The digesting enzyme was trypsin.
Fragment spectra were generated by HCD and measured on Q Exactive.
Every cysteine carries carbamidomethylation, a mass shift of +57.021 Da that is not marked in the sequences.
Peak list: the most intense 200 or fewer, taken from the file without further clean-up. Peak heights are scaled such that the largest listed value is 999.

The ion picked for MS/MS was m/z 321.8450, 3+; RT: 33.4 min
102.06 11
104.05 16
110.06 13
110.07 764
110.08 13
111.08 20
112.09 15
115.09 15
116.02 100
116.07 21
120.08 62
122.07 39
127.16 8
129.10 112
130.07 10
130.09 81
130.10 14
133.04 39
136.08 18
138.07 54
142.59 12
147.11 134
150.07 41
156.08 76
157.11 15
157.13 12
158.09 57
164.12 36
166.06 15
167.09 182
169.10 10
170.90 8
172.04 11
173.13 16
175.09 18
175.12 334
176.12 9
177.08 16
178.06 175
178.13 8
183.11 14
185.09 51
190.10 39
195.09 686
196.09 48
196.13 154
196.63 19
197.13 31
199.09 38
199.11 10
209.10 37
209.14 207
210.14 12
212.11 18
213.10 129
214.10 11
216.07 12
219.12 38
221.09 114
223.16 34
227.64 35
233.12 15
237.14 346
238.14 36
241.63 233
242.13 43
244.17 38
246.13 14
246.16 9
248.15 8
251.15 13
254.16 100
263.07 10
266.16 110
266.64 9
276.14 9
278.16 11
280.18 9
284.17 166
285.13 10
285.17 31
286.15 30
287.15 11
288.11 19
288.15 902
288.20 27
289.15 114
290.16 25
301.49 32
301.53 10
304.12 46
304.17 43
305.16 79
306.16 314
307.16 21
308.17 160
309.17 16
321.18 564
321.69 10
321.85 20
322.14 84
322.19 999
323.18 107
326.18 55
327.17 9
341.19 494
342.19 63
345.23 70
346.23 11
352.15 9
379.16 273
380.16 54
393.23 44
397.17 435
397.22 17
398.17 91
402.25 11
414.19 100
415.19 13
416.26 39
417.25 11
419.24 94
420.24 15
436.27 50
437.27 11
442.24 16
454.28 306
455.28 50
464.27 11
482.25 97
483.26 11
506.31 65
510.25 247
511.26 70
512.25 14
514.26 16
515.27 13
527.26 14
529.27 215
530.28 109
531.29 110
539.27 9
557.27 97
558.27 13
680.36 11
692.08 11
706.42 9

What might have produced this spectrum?
1) HVCILGHK (confidence 0.99)

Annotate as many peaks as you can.
y1	147.11
y2	284.17
y2++	142.59
y3	341.19
y4	454.28
y4++	227.64
b2	237.14
b3	397.17
b3++	199.09
b4	510.25
b6	680.36
y1-H2O	129.10
y1-NH3	130.09
y2-H2O	266.16
y3-H2O	323.18
y4-H2O	436.27
b3-H2O	379.16
a2	209.14
a4	482.25
precursor+++	321.85
int LGH	308.17
imm. H	110.07
imm. C(cam)	133.04
imm. H isotope	111.08
a2 isotope	210.14
b2 isotope	238.14
y2 isotope	285.17
int LGH isotope	309.17
y3 isotope	342.19
b3-H2O isotope	380.16
b3 isotope	398.17
y4 isotope	455.28
a4 isotope	483.26
b4 isotope	511.26